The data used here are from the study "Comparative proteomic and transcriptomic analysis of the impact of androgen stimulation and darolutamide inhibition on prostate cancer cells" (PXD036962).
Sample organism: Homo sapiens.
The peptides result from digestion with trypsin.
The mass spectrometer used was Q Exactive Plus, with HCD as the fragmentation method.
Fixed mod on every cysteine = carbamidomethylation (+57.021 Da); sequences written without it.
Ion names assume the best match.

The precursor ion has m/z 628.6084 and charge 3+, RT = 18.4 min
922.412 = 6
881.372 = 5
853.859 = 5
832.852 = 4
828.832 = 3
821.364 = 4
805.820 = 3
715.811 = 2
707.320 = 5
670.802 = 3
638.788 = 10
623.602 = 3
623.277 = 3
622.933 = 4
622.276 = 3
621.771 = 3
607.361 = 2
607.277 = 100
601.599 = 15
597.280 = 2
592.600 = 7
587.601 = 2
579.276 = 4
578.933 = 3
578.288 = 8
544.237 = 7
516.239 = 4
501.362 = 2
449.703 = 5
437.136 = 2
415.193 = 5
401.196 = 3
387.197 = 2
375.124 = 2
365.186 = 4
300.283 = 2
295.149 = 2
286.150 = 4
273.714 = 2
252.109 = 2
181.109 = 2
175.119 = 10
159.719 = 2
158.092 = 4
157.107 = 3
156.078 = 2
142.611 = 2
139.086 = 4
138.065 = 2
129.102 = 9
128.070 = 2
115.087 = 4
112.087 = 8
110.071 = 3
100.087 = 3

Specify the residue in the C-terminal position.
Arginine, i.e. R.

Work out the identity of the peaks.
- 112.087: immonium R-17
- 157.107: y1-18
- 158.092: y1-17
- 175.119: y1
- 286.150: b2
- 387.197: a3
- 415.193: b3
- 516.239: a4
- 544.237: b4
- 578.288: y5
- 597.280: y10^2
- 607.277: precursor-64^3
- 622.933: precursor-17^3
- 670.802: y11^2
- 707.320: y6
- 821.364: y7
- 922.412: y8

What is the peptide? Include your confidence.
REEEM(+15.99)RDTNESTNTR
Est. probability: 0.99
Other candidates: n/a